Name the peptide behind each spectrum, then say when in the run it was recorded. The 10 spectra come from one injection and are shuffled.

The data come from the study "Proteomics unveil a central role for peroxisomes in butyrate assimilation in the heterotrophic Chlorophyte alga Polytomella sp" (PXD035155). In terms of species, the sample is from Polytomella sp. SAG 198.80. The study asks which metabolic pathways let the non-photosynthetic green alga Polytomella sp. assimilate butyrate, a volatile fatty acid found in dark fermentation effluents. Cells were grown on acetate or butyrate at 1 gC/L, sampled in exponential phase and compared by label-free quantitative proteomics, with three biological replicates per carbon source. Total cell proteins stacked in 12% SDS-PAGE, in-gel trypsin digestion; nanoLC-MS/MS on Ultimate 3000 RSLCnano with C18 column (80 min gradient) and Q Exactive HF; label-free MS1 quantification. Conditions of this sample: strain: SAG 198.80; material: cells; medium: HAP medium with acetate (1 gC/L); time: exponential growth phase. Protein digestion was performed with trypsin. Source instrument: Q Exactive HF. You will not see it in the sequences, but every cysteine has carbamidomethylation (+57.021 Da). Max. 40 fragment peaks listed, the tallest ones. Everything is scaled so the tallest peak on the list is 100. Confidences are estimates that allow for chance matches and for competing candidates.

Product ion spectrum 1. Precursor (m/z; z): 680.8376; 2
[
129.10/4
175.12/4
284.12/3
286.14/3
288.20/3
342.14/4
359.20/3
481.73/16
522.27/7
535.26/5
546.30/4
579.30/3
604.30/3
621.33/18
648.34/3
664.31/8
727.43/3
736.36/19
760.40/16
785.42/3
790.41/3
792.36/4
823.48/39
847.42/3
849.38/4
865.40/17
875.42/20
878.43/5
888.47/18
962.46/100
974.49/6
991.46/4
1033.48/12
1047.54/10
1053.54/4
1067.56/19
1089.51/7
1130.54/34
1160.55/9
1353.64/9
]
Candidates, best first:
- ISADVDGVNSDIR (confidence 99%)
Peak annotations: y1 at 175.12; y2 at 288.20; y5 at 604.30; y7 at 760.40; y8 at 875.42; y9 at 974.49; y10 at 1089.51; y11 at 1160.55
Probable second peptide in the scan: IDPAPEDVYPSR (2+, m/z 679.83): y3 at 359.20; y4 at 522.27; y5 at 621.33; y6 at 736.36; y8 at 962.46; y10 at 1130.54
Elution time: 17.8 minutes

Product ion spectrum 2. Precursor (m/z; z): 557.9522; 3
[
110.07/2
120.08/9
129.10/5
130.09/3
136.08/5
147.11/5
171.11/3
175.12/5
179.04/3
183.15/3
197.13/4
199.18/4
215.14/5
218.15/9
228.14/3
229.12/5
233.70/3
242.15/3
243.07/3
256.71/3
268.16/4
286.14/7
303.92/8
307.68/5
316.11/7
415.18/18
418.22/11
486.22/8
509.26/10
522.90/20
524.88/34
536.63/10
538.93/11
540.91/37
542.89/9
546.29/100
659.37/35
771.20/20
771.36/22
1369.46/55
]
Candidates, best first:
- ADVEADVAEILGAAEAK (confidence 99%)
Peak annotations: y1-H2O at 129.10; y1-NH3 at 130.09; y1 at 147.11; VA internal at 171.11; y2 at 218.15; VE internal at 229.12; LGA internal at 242.15; b3 at 286.14; EAD internal at 316.11; b4 at 415.18; y4 at 418.22; b5 at 486.22; y6 at 546.29; y7 at 659.37; b8 at 771.36
Elution time: 55.8 minutes

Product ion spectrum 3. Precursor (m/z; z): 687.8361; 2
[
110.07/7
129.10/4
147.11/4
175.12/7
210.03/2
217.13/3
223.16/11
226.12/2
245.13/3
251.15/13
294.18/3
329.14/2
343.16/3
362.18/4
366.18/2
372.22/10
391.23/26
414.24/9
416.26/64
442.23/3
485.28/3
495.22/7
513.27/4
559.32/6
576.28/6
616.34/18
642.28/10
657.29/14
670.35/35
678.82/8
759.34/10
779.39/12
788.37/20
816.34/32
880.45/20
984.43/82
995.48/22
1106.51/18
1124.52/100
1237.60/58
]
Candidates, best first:
- HLEDTYGPAPFK (confidence 99%)
Peak annotations: immonium H at 110.07; y1-H2O at 129.10; y1 at 147.11; PF-CO internal at 217.13; a2 at 223.16; GPA internal at 226.12; PF internal at 245.13; b2 at 251.15; y2 at 294.18; b3-H2O at 362.18; y3 at 391.23; b4 at 495.22; y5 at 559.32; y6 at 616.34; parent-H2O 2+ at 678.82; b6 at 759.34; y7 at 779.39; b7 at 816.34; y8 at 880.45; b9 at 984.43; y9 at 995.48; y10-H2O at 1106.51; y10 at 1124.52; y11 at 1237.60
Elution time: 18.1 minutes

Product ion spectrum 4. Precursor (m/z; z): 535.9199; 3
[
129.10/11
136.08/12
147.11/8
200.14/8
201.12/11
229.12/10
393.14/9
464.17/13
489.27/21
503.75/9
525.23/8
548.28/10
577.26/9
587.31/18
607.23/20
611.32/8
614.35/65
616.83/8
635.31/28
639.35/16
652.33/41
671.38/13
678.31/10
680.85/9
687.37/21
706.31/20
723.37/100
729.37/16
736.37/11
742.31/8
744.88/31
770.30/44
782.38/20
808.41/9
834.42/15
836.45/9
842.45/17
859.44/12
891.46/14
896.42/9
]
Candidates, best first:
- M(+15.99)TDKDYIAYDNIK (confidence 99%)
Peak annotations: y1-H2O at 129.10; immonium Y at 136.08; y1 at 147.11; YDN internal at 393.14; AYDN internal at 464.17; y4 at 489.27; b5 at 607.23; y5-NH3 at 635.31; y5 at 652.33; y6 at 723.37; a6 at 742.31; b6 at 770.30; y7 at 836.45
Elution time: 16.6 minutes

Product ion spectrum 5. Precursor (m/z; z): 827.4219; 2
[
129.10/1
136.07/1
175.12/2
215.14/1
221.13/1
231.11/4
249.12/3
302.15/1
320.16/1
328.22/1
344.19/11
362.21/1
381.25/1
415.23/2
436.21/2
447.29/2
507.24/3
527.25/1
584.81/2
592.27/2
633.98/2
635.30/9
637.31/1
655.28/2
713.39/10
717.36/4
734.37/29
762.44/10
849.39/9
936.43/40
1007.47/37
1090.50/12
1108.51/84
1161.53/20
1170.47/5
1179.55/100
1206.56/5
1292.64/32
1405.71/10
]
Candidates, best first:
- FTLLATASDVQASSSR (confidence 99%)
Peak annotations: y1 at 175.12; TL internal at 215.14; a2 at 221.13; b2-H2O at 231.11; b2 at 249.12; TLL internal at 328.22; b3-H2O at 344.19; b3 at 362.21; y4 at 436.21; y5 at 507.24; y6 at 635.30; y7 at 734.37; y8 at 849.39; y9 at 936.43; y10 at 1007.47; y11-H2O at 1090.50; y11 at 1108.51; y12-H2O at 1161.53; y12 at 1179.55; y13 at 1292.64; y14 at 1405.71
Elution time: 32.0 minutes

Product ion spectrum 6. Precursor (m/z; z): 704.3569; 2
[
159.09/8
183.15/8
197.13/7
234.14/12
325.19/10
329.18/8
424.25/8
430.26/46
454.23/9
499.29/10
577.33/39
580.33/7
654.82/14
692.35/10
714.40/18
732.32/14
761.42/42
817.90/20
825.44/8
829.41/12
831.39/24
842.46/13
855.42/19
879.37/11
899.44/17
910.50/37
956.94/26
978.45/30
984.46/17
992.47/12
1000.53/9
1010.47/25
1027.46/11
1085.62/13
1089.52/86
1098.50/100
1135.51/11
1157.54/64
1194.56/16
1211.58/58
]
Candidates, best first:
- VPLNEYDFPVSK (confidence 99%)
Peak annotations: b2 at 197.13; y2 at 234.14; PLN internal at 325.19; b4 at 424.25; y4 at 430.26; PLNE internal at 454.23; y5 at 577.33; y11 2+ at 654.82; y6 at 692.35; PLNEYD internal at 732.32; b7 at 831.39; y7 at 855.42; b8 at 978.45; y8 at 984.46; y9 at 1098.50; b10-NH3 at 1157.54; y10-NH3 at 1194.56; y10 at 1211.58
Elution time: 29.6 minutes

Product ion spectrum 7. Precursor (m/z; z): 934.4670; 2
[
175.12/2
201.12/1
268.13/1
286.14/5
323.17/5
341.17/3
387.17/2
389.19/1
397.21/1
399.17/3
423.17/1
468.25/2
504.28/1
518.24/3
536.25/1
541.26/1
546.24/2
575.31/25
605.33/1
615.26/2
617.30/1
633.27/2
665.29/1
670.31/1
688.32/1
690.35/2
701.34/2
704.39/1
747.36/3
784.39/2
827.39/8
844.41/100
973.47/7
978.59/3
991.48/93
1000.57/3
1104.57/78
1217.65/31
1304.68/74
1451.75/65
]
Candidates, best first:
- EVGMFSLLFPGDASLER (confidence 99%)
Peak annotations: y1 at 175.12; a2 at 201.12; b3-H2O at 268.13; b3 at 286.14; b4-H2O at 399.17; GMFS internal at 423.17; y4 at 504.28; PGDASL internal at 541.26; b5-H2O at 546.24; y5 at 575.31; b6-H2O at 633.27; y7 at 747.36; y8-NH3 at 827.39; y8 at 844.41; y9-H2O at 973.47; y9 at 991.48; y10 at 1104.57; y11 at 1217.65; y12 at 1304.68; y13 at 1451.75
Elution time: 62.9 minutes

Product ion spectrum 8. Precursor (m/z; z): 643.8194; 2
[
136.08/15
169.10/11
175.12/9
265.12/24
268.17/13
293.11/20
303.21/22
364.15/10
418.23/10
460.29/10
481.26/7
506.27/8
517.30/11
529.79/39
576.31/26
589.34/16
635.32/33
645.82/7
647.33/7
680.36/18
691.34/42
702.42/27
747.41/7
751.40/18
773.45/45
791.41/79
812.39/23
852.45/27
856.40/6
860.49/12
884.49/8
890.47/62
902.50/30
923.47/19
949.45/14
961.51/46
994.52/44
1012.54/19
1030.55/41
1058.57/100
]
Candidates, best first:
- YEAATAYVEAAK (confidence 99%)
Peak annotations: immonium Y at 136.08; a2 at 265.12; b2 at 293.11; b3 at 364.15; y4 at 418.23; y5 at 517.30; y6 at 680.36; y7 at 751.40; y8 at 852.45; y9 at 923.47; y10 at 994.52
Elution time: 17.1 minutes

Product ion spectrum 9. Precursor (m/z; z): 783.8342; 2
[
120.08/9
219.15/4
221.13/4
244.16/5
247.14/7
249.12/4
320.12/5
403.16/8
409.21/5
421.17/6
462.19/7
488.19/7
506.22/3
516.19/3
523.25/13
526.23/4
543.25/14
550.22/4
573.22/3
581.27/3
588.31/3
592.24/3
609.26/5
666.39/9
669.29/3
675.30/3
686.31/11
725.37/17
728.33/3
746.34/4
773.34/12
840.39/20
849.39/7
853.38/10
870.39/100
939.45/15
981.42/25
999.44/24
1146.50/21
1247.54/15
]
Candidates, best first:
- DGFTFEPSYNFDK (confidence 99%)
Peak annotations: immonium F at 120.08; FT-CO internal at 221.13; FT internal at 249.12; b3 at 320.12; b4-H2O at 403.16; y3 at 409.21; b4 at 421.17; PSYN internal at 462.19; y4-NH3 at 506.22; y4 at 523.25; b5-H2O at 550.22; PSYNF internal at 609.26; y5-NH3 at 669.29; y5 at 686.31; y6 at 773.34; y7-NH3 at 853.38; y7 at 870.39; y8-H2O at 981.42; y8 at 999.44; y9 at 1146.50; y10 at 1247.54
Elution time: 39.5 minutes

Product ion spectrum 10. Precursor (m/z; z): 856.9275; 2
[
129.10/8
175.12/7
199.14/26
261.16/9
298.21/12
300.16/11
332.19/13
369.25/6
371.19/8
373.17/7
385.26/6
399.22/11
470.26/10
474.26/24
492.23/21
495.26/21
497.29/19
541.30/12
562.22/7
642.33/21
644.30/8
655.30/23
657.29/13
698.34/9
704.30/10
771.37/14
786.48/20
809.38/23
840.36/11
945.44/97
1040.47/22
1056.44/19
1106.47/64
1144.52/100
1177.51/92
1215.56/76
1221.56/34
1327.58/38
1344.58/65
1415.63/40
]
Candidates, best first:
- VVVAEAAQSSEFYANK (confidence 99%)
Peak annotations: y1-H2O at 129.10; b2 at 199.14; y2 at 261.16; b3 at 298.21; VAE internal at 300.16; y3 at 332.19; b4 at 369.25; VAEA internal at 371.19; VVAE internal at 399.22; y4 at 495.26; y5 at 642.33; y6 at 771.37; y8 at 945.44; y10 at 1144.52; y11 at 1215.56; y12-NH3 at 1327.58; y13 at 1415.63
Elution time: 21.4 minutes